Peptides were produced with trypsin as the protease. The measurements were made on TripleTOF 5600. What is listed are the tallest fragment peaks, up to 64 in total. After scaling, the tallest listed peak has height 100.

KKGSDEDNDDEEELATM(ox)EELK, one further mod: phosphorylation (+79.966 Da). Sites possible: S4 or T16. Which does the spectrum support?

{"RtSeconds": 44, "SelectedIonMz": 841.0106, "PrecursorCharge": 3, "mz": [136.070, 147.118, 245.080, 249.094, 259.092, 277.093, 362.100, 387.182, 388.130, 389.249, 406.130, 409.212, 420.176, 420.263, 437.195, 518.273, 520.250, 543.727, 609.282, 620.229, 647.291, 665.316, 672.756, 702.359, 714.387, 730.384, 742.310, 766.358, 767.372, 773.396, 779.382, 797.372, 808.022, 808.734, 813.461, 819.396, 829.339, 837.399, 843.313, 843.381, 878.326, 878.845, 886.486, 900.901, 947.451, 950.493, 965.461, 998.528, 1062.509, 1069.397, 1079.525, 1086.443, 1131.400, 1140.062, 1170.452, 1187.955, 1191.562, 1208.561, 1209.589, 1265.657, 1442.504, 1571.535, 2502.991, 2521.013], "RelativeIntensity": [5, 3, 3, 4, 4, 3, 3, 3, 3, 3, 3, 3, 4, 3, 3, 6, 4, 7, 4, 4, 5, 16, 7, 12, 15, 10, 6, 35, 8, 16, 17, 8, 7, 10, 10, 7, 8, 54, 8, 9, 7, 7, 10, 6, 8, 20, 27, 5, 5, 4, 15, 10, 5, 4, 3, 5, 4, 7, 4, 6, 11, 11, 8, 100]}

KKGS(ph)DEDNDDEEELATM(ox)EELK, modified at S4. A modification at S4 accounts for y6 at 766.358, y7 at 837.399 and y8 at 950.493, whereas one at T16 does not.

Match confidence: 99%
Annotation:
388.130	int(EEE)
406.130	int(M(ox)EE)
518.273	y4
543.727	b10-98^2
665.316	y5
672.756	b12-98^2
702.359	y6-64
766.358	y6
773.396	y7-64
819.396	y7-18
829.339	b15-98^2
837.399	y7
878.326	b15^2
886.486	y8-64
950.493	y8
1062.509	y9-17
1069.397	b9
1079.525	y9
1086.443	b10-98
1131.400	b19^2
1187.955	b20^2
1191.562	y10-17
1208.561	y10
1442.504	b12
1571.535	b13
2521.013	precursor